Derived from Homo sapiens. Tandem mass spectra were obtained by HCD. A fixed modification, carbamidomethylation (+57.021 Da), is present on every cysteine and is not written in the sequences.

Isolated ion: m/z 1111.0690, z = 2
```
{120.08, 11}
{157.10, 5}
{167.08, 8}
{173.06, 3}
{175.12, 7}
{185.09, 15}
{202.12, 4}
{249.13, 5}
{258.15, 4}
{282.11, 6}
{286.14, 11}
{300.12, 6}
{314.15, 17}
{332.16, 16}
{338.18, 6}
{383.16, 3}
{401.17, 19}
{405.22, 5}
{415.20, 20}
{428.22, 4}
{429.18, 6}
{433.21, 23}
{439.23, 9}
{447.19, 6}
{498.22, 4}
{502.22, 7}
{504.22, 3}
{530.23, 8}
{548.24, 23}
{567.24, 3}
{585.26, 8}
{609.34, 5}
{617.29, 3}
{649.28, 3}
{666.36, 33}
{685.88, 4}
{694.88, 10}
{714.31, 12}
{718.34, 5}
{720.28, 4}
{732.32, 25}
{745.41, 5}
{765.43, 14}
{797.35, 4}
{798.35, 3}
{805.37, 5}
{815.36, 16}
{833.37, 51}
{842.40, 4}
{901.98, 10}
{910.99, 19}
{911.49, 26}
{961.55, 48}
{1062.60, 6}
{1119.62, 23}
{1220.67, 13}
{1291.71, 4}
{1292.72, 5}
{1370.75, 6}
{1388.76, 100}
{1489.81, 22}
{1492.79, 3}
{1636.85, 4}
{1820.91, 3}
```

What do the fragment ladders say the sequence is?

Given a precursor m/z of 1111.0690 and a charge of 2+, the neutral mass equals 2220.123 Da.

The y series goes from the C-terminus, and its starting value is water plus a proton (19.018):
y1 175.12: +156.10 = R
y2 338.18: +163.06 = Y
y3 439.23: +101.05 = T
y5 609.34: +170.11 = a gap (could be A + V, or G + L/I, in either order)
y6 666.36: +57.02 = G
y7 765.43: +99.07 = V
y9 961.55: +196.12 = a gap (could be P + V, in either order)
y10 1062.60: +101.05 = T
y11 1119.62: +57.02 = G
y12 1220.67: +101.05 = T
y13 1291.71: +71.04 = A
y14 1388.76: +97.05 = P
y15 1489.81: +101.05 = T
The gap from the last y ion to the whole peptide (MH+) is 731.32, which corresponds to an unassigned stretch

b series (read from the N-terminus; start 1.007, a proton):
b2 173.06: +172.05 = a gap (could be D + G, in either order)
b3 286.14: +113.08 = L/I
b4 401.17: +115.03 = D
b5 498.22: +97.05 = P
b6 585.26: +87.04 = S
b7 732.32: +147.06 = F
b8 833.37: +101.05 = T

From these steps alone: {172.05}LDPSFTPATGT{196.12}VG{170.11}TYR. L = Leu or Ile.

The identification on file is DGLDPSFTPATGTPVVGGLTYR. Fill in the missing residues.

- DG: calculated 172.048, observed 172.05
- PV: calculated 196.121, observed 196.12
- GL: calculated 170.106, observed 170.11
Calculated mass 2220.106 Da; observed 2220.123 Da.

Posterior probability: 0.99
Annotation: 120.08 [imm(F)]; 157.10 [VG internal]; 167.08 [PS-H2O internal]; 173.06 [b(2)]; 175.12 [y(1)]; 185.09 [PS internal]; 249.13 [FT internal]; 258.15 [a(3)]; 282.11 [DPS-H2O internal]; 286.14 [b(3)]; 300.12 [DPS internal]; 314.15 [PSF-H2O internal]; 332.16 [PSF internal]; 338.18 [y(2)]; 383.16 [b(4)-H2O]; 401.17 [b(4)]; 428.22 [PATGT internal]; 433.21 [PSFT internal]; 439.23 [y(3)]; 447.19 [DPSF internal]; 498.22 [b(5)]; 567.24 [b(6)-H2O]; 585.26 [b(6)]; 609.34 [y(5)]; 666.36 [y(6)]; 685.88 [y(14)-H2O++]; 694.88 [y(14)++]; 714.31 [b(7)-H2O]; 732.32 [b(7)]; 745.41 [y(15)++]; 765.43 [y(7)]; 805.37 [a(8)]; 815.36 [b(8)-H2O]; 833.37 [b(8)]; 901.98 [y(18)-H2O++]; 910.99 [y(18)++]; 911.49 [y(18)++ 13C]; 961.55 [y(9)]; 1062.60 [y(10)]; 1119.62 [y(11)]; 1220.67 [y(12)]; 1291.71 [y(13)]; 1292.72 [y(13) 13C]; 1370.75 [y(14)-H2O]; 1388.76 [y(14)]; 1489.81 [y(15)]